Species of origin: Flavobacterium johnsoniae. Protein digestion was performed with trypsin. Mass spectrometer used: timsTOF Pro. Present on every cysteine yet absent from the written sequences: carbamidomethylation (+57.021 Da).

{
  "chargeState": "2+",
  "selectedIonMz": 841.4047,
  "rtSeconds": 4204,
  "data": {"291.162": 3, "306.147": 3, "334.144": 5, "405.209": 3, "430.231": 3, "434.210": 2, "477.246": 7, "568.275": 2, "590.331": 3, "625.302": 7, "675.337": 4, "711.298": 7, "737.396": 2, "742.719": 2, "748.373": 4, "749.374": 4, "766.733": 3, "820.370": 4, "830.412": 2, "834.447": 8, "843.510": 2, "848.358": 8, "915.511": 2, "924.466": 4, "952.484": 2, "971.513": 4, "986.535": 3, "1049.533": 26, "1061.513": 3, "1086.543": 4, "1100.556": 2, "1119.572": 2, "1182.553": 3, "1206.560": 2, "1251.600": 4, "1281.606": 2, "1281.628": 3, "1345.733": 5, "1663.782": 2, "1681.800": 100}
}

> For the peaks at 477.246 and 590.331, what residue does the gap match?
The peaks are 113.085 apart, matching leucine or isoleucine (L/I) with residue mass 113.084.

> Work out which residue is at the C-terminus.
Lysine (K)

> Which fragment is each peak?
{"y3": 291.16, "y4": 477.25, "y5": 590.33, "y6": 737.40, "y7": 834.45, "y8": 971.51, "y9": 1086.54, "y10^2": 625.30, "y12^2": 748.37, "b3": 334.14, "b6": 711.30, "b7": 848.36, "a3": 306.15, "precursor": 1681.80}

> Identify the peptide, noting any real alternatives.
GEFVYDHPFLWGSK
ID confidence: firm

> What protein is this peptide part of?
cytochrome-c oxidase (BKM63_13610, A0A1J7CJ12), residues 574 to 587; it is shared, with other genes numbering 1.

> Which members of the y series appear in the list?
y3, y4, y5, y6, y7, y8, y9, y10 and y12.